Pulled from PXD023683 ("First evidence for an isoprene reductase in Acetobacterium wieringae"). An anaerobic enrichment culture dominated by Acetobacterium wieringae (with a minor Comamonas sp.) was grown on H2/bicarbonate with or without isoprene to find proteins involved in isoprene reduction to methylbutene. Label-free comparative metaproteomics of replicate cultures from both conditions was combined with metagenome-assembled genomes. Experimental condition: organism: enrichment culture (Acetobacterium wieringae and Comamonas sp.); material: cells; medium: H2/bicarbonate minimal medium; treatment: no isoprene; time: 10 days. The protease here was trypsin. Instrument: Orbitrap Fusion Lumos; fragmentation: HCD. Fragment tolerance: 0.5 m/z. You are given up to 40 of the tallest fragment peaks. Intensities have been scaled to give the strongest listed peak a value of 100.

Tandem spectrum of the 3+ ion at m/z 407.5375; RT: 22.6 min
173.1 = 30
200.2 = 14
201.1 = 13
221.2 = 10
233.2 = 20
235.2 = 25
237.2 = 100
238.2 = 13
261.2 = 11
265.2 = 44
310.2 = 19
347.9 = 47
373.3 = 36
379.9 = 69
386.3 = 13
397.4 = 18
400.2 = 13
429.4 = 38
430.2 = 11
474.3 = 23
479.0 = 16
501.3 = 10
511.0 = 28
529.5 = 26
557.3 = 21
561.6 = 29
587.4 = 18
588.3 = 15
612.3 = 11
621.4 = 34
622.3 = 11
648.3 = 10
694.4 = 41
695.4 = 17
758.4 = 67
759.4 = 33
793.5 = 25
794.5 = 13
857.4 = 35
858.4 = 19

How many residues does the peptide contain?
10 amino acid residues.

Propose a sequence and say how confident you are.
#1 VTYVHM(+15.99)TPEK, probability 0.99

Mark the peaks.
{"173.1": "a2", "373.3": "y3", "379.9": "y6 2+", "429.4": "y7 2+", "474.3": "y4", "511.0": "y8 2+", "561.6": "y9 2+", "621.4": "y5", "622.3": "y5 iso1", "758.4": "y6", "759.4": "y6 iso1", "857.4": "y7", "858.4": "y7 iso1"}

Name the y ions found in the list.
y3, y4, y5, y6, y7, y8 and y9.

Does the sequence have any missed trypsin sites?
There are none.

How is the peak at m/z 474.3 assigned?
The identity of the m/z 474.3 peak is y4: the last 4 residues (TPEK), charge 1+.